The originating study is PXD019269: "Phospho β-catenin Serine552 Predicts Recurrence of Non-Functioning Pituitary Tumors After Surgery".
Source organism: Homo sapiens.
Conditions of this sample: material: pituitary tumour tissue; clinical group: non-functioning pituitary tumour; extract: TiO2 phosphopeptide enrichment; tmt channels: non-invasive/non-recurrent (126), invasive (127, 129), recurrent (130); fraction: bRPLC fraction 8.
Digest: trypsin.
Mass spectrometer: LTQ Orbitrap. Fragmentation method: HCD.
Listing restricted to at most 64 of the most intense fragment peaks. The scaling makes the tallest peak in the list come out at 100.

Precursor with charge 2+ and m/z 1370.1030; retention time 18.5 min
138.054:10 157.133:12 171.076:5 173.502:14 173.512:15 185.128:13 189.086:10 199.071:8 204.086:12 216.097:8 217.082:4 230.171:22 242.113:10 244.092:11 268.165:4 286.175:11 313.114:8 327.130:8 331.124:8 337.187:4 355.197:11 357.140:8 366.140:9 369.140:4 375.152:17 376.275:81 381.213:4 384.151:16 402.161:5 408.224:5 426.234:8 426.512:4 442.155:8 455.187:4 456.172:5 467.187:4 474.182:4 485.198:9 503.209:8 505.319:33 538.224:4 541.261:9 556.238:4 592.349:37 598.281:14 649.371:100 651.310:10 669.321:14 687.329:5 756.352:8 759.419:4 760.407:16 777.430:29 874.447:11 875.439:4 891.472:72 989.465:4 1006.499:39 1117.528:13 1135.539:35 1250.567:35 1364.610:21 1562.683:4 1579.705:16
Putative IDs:
  ALTSADGASEEQSQNDEDNQGSEK(tmt) [0.99]
Mods: a TMT 6/10/11-plex tag on K24; Formula: C104[13C]4H172N31[15N]O51; Mass error: -1.4 ppm; Matched intensity: 80%; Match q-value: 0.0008; Protein: Small ribosomal subunit protein mS27 (MRPS27, Q92552); Residues: 289-312; Organism: Homo sapiens; Stretches of unproven order: A1-L2, S4-A8, S9-Q12, S13-Q14
Identified fragments: 376.28 [y1 +K(tmt)], 505.32 [y2 +E], 592.35 [y3 +S], 649.37 [y4 +G], 777.43 [y5 +Q], 891.47 [y6 +N], 1006.50 [y7 +D], 1135.54 [y8 +E], 1250.57 [y9 +D], 1364.61 [y10 +N], 1579.71 [y12 +SQ], 185.13 [b2 +AL], 286.18 [b3 +T], 687.33 [b8], 759.42 [y5-H2O], 760.41 [y5-NH3], 874.45 [y6-NH3], 989.47 [y7-NH3], 1117.53 [y8-H2O], 1562.68 [y12-NH3], 268.17 [b3-H2O], 355.20 [b4-H2O], 426.23 [b5-H2O], 541.26 [b6-H2O], 598.28 [b7-H2O], 669.32 [b8-H2O], 756.35 [b9-H2O], 157.13 [a2], 171.08 [TS-H2O internal], 189.09 [TS internal], 199.07 [SE-H2O internal], 216.10 [QS internal], 217.08 [SE internal], 244.09 [ADG internal], 331.12 [SADG internal], 375.15 [TSAD internal], 402.16 [QGSE internal], 474.18 [SEEQ internal], 230.17 [whole tag]